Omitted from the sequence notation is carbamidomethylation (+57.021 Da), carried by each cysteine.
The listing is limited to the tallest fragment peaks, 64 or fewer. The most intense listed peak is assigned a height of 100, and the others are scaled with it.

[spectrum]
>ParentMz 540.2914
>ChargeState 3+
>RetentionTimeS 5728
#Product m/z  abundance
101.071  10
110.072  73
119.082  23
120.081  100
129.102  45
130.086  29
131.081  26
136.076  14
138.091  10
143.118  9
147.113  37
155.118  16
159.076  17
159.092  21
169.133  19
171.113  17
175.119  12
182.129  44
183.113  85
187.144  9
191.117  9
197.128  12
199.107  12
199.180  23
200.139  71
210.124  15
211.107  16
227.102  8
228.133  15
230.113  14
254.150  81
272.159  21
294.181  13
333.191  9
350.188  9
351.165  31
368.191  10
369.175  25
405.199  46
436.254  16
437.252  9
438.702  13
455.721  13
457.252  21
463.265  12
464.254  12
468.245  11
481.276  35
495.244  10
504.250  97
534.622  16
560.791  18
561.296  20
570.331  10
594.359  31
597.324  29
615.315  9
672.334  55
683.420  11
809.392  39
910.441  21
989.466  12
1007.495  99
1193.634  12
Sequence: QVGTLIPTHGFSSFK
Confidence in the match: near certain
Modified residues: none
Monoisotopic mass: 1617.8515 Da
Error: +0.5 ppm
Explained intensity: 67%
Backbone bonds with an ion: 10 of 14
From protein: Soluble calcium-activated nucleotidase 1 (Cant1, Q8VCF1)
Location: 336-350
Species: Mus musculus
Residues the ladder does not order: Q1-V2, G3-L5
Peak identities: y1 +K at 147.113 | y2 +F at 294.181 | y4 +SS at 468.245 | y5 +F at 615.315 | y6 +G at 672.334 | y7 +H at 809.392 | y7^2 at 405.199 | y8 +T at 910.441 | y8^2 at 455.721 | y9 +P at 1007.495 | y9^2 at 504.250 | y10^2 +I at 560.791 | b2 +QV at 228.133 | y1-H2O at 129.102 | y1-NH3 at 130.086 | y9-H2O^2 at 495.244 | b2-H2O at 210.124 | b2-NH3 at 211.107 | b4-H2O at 368.191 | b4-NH3 at 369.175 | b5-H2O at 481.276 | b6-H2O at 594.359 | a1 at 101.071 | a2 at 200.139 | GT-CO internal at 131.081 | GT internal at 159.076 | PT-CO internal at 171.113 | PT internal at 199.107 | GTL-H2O internal at 254.150 | GTL internal at 272.159 | immonium H at 110.072 | immonium F at 120.081 | y10^2 isotope at 561.296

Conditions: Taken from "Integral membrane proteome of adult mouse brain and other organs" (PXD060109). The analysed material came from Mus musculus. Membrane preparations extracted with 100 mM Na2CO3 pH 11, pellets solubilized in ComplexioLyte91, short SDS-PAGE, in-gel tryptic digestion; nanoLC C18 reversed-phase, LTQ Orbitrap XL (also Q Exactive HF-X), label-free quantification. The sample was digested using trypsin.